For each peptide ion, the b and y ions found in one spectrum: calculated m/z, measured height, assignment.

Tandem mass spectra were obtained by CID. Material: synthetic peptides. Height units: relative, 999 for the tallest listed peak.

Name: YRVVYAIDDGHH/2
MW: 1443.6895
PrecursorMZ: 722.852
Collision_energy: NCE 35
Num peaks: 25
293.136 29 y2
320.172 52 b2
350.157 176 y3
419.240 46 b3
433.250 1 b7^2
464.201 6 y8^2
465.184 319 y4
518.309 102 b4
548.277 6 b9^2
563.270 29 y10^2
580.211 161 y5
641.320 8 y11^2
645.317 690 b11^2
681.372 127 b5
693.295 91 y6
752.409 106 b6
764.332 93 y7
865.493 320 b7
927.396 112 y8
980.520 948 b8
1026.464 41 y9
1095.547 867 b9
1125.532 89 y10
1152.568 361 b10
1289.627 999 b11

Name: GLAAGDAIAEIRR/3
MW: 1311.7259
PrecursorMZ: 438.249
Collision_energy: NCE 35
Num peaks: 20
171.113 136 b2
175.119 1 y1
222.656 2 y3^2
242.150 68 b3
287.177 2 y4^2
313.187 60 b4
322.696 2 y5^2
370.208 3 b5
379.238 3 y6^2
414.756 11 y7^2
472.270 16 y8^2
485.235 2 b6
500.780 197 y9^2
536.299 377 y10^2
556.273 1 b7
569.814 1 b12^2
571.817 999 y11^2
669.357 1 b8
740.394 1 b9
869.436 1 b10

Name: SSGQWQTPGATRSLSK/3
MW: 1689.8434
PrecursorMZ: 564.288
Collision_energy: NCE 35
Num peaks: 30
175.071 44 b2
232.093 8 b3
234.145 6 y2
346.208 3 y6^2
347.229 2 y3
360.151 99 b4
381.727 15 y7^2
410.238 9 y8^2
434.261 13 y4
458.764 227 y9^2
509.288 303 y10^2
546.231 471 b5
573.317 162 y11^2
590.362 6 y5
629.302 3 b12^2
666.357 677 y12^2
672.818 3 b13^2
674.289 44 b6
691.410 9 y6
730.386 108 y13^2
758.897 999 y14^2
762.447 6 y7
772.876 30 b15^2
775.337 19 b7
802.413 37 y15^2
819.468 7 y8
872.390 1 b8
916.521 27 y9
1000.448 11 b10
1017.569 4 y10

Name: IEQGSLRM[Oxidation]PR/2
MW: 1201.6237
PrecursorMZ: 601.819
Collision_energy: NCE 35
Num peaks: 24
175.119 5 y1
243.134 35 b2
272.172 79 y2
344.700 3 y5^2
371.193 16 b3
388.216 9 y6^2
392.719 2 b7^2
416.727 17 y7^2
419.207 48 y3
428.214 5 b4
466.237 20 b8^2
480.756 999 y8^2
514.763 8 b9^2
515.246 15 b5
545.277 56 y9^2
575.308 47 y4
628.330 8 b6
688.392 6 y5
775.424 5 y6
784.431 72 b7
832.446 6 y7
931.467 68 b8
960.504 7 y8
1028.519 9 b9

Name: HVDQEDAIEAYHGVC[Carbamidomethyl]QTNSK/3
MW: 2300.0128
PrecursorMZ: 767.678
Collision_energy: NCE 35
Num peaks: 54
225.121 1 y4^2
234.145 22 y2
237.135 205 b2
289.151 10 y5^2
305.135 4 b5^2
348.188 60 y3
352.162 79 b3
362.648 9 b6^2
369.166 10 y6^2
398.167 27 b7^2
447.211 9 y8^2
449.235 79 y4
454.709 58 b8^2
480.220 58 b4
515.740 248 y9^2
519.230 68 b9^2
554.749 49 b10^2
577.294 49 y5
597.272 93 y10^2
609.263 84 b5
632.791 191 y11^2
636.281 18 b11^2
697.312 114 y12^2
704.810 334 b12^2
724.290 263 b6
733.321 237 b13^2
737.325 293 y6
753.854 72 y13^2
782.855 88 b14^2
789.372 295 y14^2
795.327 247 b7
836.393 143 y7
846.886 178 y15^2
862.870 120 b15^2
893.415 999 y8
908.411 166 b8
911.407 157 y16^2
977.423 91 b17^2
1030.474 458 y9
1034.445 806 b18^2
1037.453 191 b9
1077.961 105 b19^2
1108.491 267 b10
1193.537 164 y10
1264.574 125 y11
1271.554 330 b11
1393.616 101 y12
1408.613 13 b12
1465.634 1 b13
1506.701 16 y13
1564.703 8 b14
1577.738 12 y14
1692.765 1 y15
1821.807 1 y16

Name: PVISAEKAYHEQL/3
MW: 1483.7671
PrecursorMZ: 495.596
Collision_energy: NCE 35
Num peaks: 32
197.128 113 b2
260.160 20 y2
310.213 28 b3
345.166 12 y5^2
363.213 12 b7^2
380.685 15 y6^2
389.203 36 y3
397.245 18 b4
398.732 15 b8^2
444.732 36 y7^2
468.282 49 b5
480.263 98 b9^2
509.254 5 y8^2
526.262 37 y4
544.772 36 y9^2
548.793 58 b10^2
588.288 144 y10^2
597.324 38 b6
613.314 114 b11^2
644.830 999 y11^2
677.344 180 b12^2
689.325 35 y5
694.364 219 y12^2
725.419 19 b7
760.362 55 y6
796.456 3 b8
888.457 8 y7
959.520 3 b9
1017.500 1 y8
1088.537 5 y9
1096.579 1 b10
1175.569 2 y10

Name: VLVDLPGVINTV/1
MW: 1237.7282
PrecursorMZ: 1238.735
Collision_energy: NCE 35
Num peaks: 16
427.255 5 b4
446.261 6 y4
540.339 29 b5
545.329 3 y5
602.351 2 y6
637.392 14 b6
694.413 75 b7
699.404 999 y7
793.482 430 b8
812.488 195 y8
906.566 553 b9
927.515 57 y9
1020.609 157 b10
1026.583 46 y10
1121.656 347 b11
1139.667 7 y11

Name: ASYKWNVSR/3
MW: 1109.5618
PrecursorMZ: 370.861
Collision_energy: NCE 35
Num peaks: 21
159.076 102 b2
159.092 102 imm(W)
175.119 24 y1
181.113 5 y3^2
238.135 6 y4^2
262.151 96 y2
318.661 16 b5^2
322.140 14 b3
331.174 12 y5^2
361.219 73 y3
375.682 5 b6^2
395.222 33 y6^2
425.216 28 b7^2
450.235 6 b4
468.732 30 b8^2
475.262 19 y4
476.754 999 y7^2
520.270 280 y8^2
636.314 3 b5
661.342 16 y5
750.357 14 b6

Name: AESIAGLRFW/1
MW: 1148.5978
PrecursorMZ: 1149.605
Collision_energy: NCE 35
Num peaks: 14
352.166 8 y2
401.203 2 b4
472.240 7 b5
508.267 19 y3
529.262 14 b6
621.351 13 y4
642.346 23 b7
678.372 37 y5
749.409 39 y6
798.447 277 b8
862.493 46 y7
945.515 205 b9
949.525 999 y8
1078.568 6 y9

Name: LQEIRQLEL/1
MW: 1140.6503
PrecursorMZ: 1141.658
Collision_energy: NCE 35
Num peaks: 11
371.193 33 b3
484.277 67 b4
502.287 16 y4
640.378 367 b5
658.388 147 y5
768.436 68 b6
771.472 967 y6
881.520 132 b7
900.515 56 y7
1010.563 799 b8
1028.573 999 y8

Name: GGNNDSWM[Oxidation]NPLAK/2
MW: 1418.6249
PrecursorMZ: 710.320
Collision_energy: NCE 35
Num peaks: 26
218.150 105 y2
229.093 26 b3
331.234 66 y3
343.136 46 b4
345.186 19 y6^2
428.287 608 y4
438.226 4 y7^2
458.163 250 b5
481.742 50 y8^2
539.255 45 y9^2
542.330 832 y5
545.195 102 b6
596.277 244 y10^2
653.298 432 y11^2
681.809 203 y12^2
689.365 823 y6
731.274 119 b7
875.444 766 y7
878.310 295 b8
962.476 999 y8
992.353 242 b9
1077.503 397 y9
1089.405 34 b10
1191.546 61 y10
1202.490 258 b11
1273.527 427 b12

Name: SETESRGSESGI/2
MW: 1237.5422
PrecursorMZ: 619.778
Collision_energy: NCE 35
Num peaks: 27
189.123 175 y2
217.082 265 b2
276.155 397 y3
318.130 120 b3
374.167 3 b7^2
405.198 141 y4
417.683 41 b8^2
447.172 117 b4
461.217 10 y9^2
482.204 43 b9^2
492.230 56 y5
511.741 712 y10^2
525.720 300 b10^2
534.204 45 b5
549.251 291 y6
554.231 499 b11^2
576.262 50 y11^2
690.305 400 b6
705.353 158 y7
747.327 155 b7
792.385 496 y8
834.359 448 b8
921.427 263 y9
963.401 999 b9
1022.475 624 y10
1050.433 401 b10
1107.455 207 b11

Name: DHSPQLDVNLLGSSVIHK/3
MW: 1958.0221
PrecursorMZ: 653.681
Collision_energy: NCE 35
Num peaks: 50
199.132 4 y3^2
219.093 3 b4^2
253.093 154 b2
283.122 2 b5^2
284.172 39 y2
292.182 42 y5^2
335.698 17 y6^2
340.125 109 b3
364.208 32 y7^2
397.177 54 b7^2
397.256 54 y3
420.751 72 y8^2
437.178 29 b4
446.712 65 b8^2
477.293 42 y9^2
496.324 52 y4
503.733 140 b9^2
534.314 37 y10^2
560.275 544 b10^2
565.237 49 b5
583.356 124 y5
583.848 124 y11^2
616.817 89 b11^2
645.328 48 b12^2
670.388 113 y6
678.321 36 b6
688.844 11 b13^2
697.904 2 y13^2
727.410 834 y7
761.933 38 y14^2
781.894 67 b15^2
793.348 122 b7
810.459 999 y15^2
838.436 6 b16^2
840.494 363 y8
853.975 739 y16^2
892.416 87 b8
906.966 193 b17^2
922.505 7 y17^2
953.578 52 y9
1006.459 177 b9
1067.621 45 y10
1119.543 143 b10
1166.689 20 y11
1232.627 19 b11
1281.716 10 y12
1289.648 4 b12
1376.680 1 b13
1394.800 5 y13
1675.865 2 b16